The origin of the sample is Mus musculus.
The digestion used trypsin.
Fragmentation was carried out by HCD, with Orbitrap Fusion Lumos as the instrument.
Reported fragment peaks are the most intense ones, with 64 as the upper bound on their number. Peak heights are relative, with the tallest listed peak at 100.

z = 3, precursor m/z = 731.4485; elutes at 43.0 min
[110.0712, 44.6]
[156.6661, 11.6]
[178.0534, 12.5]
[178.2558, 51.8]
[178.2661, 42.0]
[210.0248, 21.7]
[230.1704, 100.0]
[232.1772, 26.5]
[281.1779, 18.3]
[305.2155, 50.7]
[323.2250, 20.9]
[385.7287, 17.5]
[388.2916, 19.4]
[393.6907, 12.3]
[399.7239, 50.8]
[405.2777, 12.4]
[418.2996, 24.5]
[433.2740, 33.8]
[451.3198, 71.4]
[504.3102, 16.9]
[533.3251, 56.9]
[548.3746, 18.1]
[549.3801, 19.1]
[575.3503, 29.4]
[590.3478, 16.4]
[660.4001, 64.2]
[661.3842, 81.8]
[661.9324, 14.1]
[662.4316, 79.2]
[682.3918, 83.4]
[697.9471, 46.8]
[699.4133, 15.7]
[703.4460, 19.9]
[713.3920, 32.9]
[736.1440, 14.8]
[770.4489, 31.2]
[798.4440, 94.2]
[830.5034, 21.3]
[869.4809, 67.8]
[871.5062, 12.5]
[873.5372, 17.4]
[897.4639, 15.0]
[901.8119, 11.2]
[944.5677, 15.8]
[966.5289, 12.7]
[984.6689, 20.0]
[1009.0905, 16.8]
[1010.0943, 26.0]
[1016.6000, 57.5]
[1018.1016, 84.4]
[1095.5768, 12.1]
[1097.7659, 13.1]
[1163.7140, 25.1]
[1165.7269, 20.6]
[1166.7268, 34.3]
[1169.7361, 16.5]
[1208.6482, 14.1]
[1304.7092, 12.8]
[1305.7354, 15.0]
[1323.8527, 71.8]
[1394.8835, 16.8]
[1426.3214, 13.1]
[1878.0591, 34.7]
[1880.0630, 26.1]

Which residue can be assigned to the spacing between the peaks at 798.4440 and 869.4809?
The residue mass of alanine (A) is 71.0371, which matches the gap of 71.0369.

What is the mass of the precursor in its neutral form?
The expression (m/z − 1.00728) × 3 evaluates to 2191.324 Da.

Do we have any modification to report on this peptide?
Yep: a TMTpro tag on the N-terminus, a TMTpro tag on K11 and a TMTpro tag on K12.

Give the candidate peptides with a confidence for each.
[TMTpro]-LDGAHAPELTK[TMTpro]K[TMTpro] (high)

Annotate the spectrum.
{"Imm-H": 110.0712, "intact tag": 305.2155, "b5++": 399.7239, "b1": 418.2996, "y1": 451.3198, "b2": 533.3251, "y4++": 549.3801, "b3": 590.3478, "b4": 661.3842, "y6++": 662.4316, "y7++": 697.9471, "a5": 770.4489, "b5": 798.4440, "y10++": 830.5034, "b6": 869.4809, "b11++": 871.5062, "internal PELTK[TMTpro]": 873.5372, "b7": 966.5289, "y3": 984.6689, "b8": 1095.5768, "y4": 1097.7659, "b9": 1208.6482, "y6": 1323.8527, "y7": 1394.8835}